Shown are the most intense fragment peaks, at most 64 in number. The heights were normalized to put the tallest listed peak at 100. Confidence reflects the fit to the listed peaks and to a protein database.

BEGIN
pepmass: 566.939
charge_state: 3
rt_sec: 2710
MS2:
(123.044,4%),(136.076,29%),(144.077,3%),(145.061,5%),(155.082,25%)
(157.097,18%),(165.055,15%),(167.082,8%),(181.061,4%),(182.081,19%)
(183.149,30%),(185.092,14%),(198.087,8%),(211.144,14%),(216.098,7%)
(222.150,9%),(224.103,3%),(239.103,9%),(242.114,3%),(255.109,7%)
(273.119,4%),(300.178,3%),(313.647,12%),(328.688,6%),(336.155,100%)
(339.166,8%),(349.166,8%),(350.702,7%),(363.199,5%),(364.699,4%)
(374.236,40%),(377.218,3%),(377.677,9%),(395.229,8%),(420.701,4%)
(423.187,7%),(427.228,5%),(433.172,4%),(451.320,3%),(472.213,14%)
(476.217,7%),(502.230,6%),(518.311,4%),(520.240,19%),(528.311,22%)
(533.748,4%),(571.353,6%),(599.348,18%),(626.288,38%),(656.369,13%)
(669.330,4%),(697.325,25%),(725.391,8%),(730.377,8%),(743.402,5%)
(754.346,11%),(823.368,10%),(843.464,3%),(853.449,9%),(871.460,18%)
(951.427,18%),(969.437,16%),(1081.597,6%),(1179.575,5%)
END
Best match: [+304.2071]-S[+79.9663]PGAGSQPLPSPGY, probability 99%
Modifications: a TMTpro tag on the N-terminus and phosphorylation on S1
Elemental formula: C66[13C]7H113N16[15N]2O26P
Monoisotopic mass: 1697.7987 Da
Bond coverage: 10 of 13
Order not fixed by the main ion series: P2-G3, S6-Q7, P8-L9
Peak identities: imm. Y 136.076, int. GS 145.061, int. PG 155.082, int. PS-CO 157.097, int. PS-H2O 167.082, y1 182.081, int. PL-CO 183.149, int. PS 185.092, int. SQ-H2O 198.087, int. PL 211.144, int. SQ 216.098, int. SPG-H2O 224.103, y2 239.103, int. SPG 242.114, int. GSQ-H2O 255.109, int. GSQ 273.119, y3 336.155, int. PSPG 339.166, int. PLPS 395.229, y4 423.187, b1 472.213, y5-H2O 502.230, y5 520.240, b3-H3PO4 528.311, b4-H3PO4 599.348, b3 626.288, b5-H3PO4 656.369, a4 669.330, b4 697.325, y7 730.377, b6-H3PO4 743.402, b5 754.346, b6-H2O 823.368, b7-H3PO4 871.460, b7-H2O 951.427, b7 969.437, b9-H3PO4 1081.597, b9 1179.575

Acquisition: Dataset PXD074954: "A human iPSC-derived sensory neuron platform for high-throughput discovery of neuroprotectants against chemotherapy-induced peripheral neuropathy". Sample: Homo sapiens. SDS lysis, reduction/alkylation, methanol/chloroform precipitation, Lys-C/trypsin digestion, Fe-NTA phosphopeptide enrichment, TMTpro 18plex labelling, high-pH reversed-phase fractionation into 24 fractions, LC-MS/MS on Orbitrap Ascend. Sample conditions: run type: fraction series; extract: Fe-NTA phosphopeptide enrichment; fraction: 9. The protease here was trypsin. The mass spectrometer used was Orbitrap Ascend, with HCD as the fragmentation method.